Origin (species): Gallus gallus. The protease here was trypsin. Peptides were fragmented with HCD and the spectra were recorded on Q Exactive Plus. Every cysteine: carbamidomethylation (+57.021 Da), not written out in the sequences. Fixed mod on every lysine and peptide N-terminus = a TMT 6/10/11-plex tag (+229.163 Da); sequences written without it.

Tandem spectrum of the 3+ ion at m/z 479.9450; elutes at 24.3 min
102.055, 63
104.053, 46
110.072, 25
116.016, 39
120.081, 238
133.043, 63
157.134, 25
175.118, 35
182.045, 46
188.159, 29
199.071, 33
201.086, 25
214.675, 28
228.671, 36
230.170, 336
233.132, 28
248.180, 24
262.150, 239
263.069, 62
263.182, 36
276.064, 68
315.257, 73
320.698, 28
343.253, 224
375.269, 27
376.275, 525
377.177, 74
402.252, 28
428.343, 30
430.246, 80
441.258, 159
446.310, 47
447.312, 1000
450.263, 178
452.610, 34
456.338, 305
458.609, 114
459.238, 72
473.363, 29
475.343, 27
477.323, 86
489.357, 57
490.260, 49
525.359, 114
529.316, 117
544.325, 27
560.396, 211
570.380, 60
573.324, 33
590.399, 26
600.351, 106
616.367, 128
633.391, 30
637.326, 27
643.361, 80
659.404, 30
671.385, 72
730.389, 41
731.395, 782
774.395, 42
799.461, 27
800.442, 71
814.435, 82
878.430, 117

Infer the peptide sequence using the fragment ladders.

Precursor record: m/z 479.9450 | charge 3+ | neutral mass 1436.813 Da.

We read the y series from the C-terminus, starting from water plus a proton (19.018):
y1 376.275: +357.257 = K(+229.16)
y2 447.312: +71.037 = A
y3 560.396: +113.084 = L/I
From the last y ion to the whole peptide (MH+): 877.42 = a stretch of undetermined residues

b ions in order from the N-terminus, measured from a proton (1.007):
b1 343.253: +342.246 = L/I with the terminal +229.16
b2 456.338: +113.085 = L/I
b3 616.367: +160.029 = C(+57.02)
b4 731.395: +115.028 = D
b5 878.430: +147.035 = M(+15.99)
Step from the final b ion to the whole peptide (MH+ - H2O): 541.38 = a stretch of undetermined residues

The spectrum matches LLCDM[Oxidation]IAK, whose calculated mass is 1436.814 Da. The steps do not tell L from I, so the letters chosen there are not shown by the ladders.

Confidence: 99%
Fragment annotation:
y1	376.275
y2	447.312
y3	560.396
b1	343.253
b2	456.338
b3	616.367
b4	731.395
b5	878.430
b5-CH4SO	814.435
a1	315.257
a2	428.343
precursor-CH4SO^3	458.609
int(DM[Oxidation])	263.069
int(CD)	276.064
immonium M	104.053
immonium C(cam)	133.043
tag ion	230.170